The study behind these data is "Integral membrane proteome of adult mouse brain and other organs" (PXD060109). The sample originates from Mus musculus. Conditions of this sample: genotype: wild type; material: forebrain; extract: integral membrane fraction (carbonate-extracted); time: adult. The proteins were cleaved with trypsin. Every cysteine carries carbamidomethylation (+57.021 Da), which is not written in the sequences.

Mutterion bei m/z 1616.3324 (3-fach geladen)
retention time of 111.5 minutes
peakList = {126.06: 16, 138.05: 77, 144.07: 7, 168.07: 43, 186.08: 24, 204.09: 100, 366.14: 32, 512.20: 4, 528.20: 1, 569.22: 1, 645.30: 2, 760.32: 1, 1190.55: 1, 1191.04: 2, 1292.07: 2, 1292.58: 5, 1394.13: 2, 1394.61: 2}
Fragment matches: no assignments
Proposed sequence: not identified